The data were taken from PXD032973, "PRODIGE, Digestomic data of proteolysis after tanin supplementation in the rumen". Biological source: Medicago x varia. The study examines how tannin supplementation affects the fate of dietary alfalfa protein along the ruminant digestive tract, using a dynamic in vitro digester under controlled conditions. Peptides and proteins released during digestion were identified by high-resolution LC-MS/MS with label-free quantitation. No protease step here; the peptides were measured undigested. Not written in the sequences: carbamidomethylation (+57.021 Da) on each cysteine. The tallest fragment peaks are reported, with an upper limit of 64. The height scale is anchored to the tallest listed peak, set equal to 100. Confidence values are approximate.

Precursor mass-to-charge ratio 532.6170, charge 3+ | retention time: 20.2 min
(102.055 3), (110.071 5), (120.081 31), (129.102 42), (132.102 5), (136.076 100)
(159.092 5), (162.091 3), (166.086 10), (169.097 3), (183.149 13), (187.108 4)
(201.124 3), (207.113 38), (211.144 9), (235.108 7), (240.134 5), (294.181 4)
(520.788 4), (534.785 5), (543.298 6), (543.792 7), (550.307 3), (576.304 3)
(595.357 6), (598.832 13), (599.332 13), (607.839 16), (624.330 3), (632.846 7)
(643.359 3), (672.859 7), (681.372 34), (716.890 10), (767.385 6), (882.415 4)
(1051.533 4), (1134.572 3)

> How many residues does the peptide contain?
It has 13 residues.

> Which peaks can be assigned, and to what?
166.086 = y1 +F; 294.181 = y2 +K; 767.385 = y6; 882.415 = y7 +D; 576.304 = y9 2+ +IR; 632.846 = y10 2+ +L; 681.372 = y11 2+ +P; 716.890 = y12 2+ +A; 235.108 = b2 +YA; 1134.572 = y9-NH3; 624.330 = y10-NH3 2+; 672.859 = y11-NH3 2+; 207.113 = a2; 169.097 = internal AP; 183.149 = internal PL-CO; 211.144 = internal PL; 595.357 = internal PLIRD; 102.055 = immonium E; 120.081 = immonium F; 136.076 = immonium Y

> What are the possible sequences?
YAPLIRDGRMEKF [0.99]

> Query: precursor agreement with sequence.
Calculated m/z: 532.6169; error: +0.1 ppm.

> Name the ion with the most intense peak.
m/z 136.076 corresponds to immonium Y, i.e. the immonium ion of tyrosine.

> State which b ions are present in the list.
b2.

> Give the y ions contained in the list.
y1, y2, y6, y7, y9, y10, y11 and y12.